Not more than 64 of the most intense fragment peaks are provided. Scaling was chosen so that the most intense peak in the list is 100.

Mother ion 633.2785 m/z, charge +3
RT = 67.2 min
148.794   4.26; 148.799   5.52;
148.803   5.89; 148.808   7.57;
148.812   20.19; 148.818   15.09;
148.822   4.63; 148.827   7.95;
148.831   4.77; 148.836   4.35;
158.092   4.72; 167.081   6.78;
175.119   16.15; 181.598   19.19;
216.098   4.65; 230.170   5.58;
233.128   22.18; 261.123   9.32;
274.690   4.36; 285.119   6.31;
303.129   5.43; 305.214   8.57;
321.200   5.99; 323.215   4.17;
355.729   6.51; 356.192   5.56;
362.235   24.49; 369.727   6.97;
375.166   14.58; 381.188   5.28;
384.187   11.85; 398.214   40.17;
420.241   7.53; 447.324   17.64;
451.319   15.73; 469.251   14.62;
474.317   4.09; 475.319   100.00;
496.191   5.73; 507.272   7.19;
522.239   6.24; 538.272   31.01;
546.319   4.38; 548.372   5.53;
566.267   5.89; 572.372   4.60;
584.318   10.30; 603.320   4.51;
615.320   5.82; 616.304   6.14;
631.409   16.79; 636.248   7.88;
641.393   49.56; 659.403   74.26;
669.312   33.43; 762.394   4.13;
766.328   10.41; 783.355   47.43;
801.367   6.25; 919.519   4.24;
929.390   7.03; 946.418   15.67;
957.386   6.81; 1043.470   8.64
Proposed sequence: [TMTpro]-GLPSPYNMS[Phospho]APGS[Phospho]R (prob. 85%); alternatively [TMTpro]-GLPS[Phospho]PYNMSAPGS[Phospho]R (prob. 10%); alternatively [TMTpro]-GLPSPY[Phospho]NMSAPGS[Phospho]R (prob. 5%)
These differ only in where the modification sits.
Modified residues: a TMTpro tag on the N-terminus, phosphorylation on S9 and phosphorylation on S13; Chemical formula: C69[13C]7H123N19[15N]2O29P2S; Precursor error: -1.6 ppm; Bonds covered: 7 of 13; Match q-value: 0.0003; Protein: Desmoplakin (Dsp, E9Q557); Order not shown by the fragments: P5-Y6, N7-A10, P11-S13
Fragment assignments (first sequence):
ion	m/z
y1 +R	175.119
y4 +PGS[Phospho]	496.191
b1 +[TMTpro]-G	362.235
b2 +L	475.319
b3 +P	572.372
b4 +S	659.403
b6 +PY	919.519
y1-NH3	158.092
y4-H3PO4	398.214
y5-H3PO4	469.251
y6-H3PO4	636.248
b4-H2O	641.393
a2	447.324
a4	631.409
int PY-CO	233.128
int PY	261.123
int PYN	375.166
cleaved tag	305.214

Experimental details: The origin of the sample is Mus musculus. Sample conditions: strain: Collaborative Cross strains (mixed in multiplex); material: heart; treatment: fasted 6 hours; extract: Fe-NTA phosphopeptide enrichment; multiplexed samples: male and female mice of 58 Collaborative Cross strains plus pooled reference. The digestion used trypsin. Method used for fragmentation: HCD.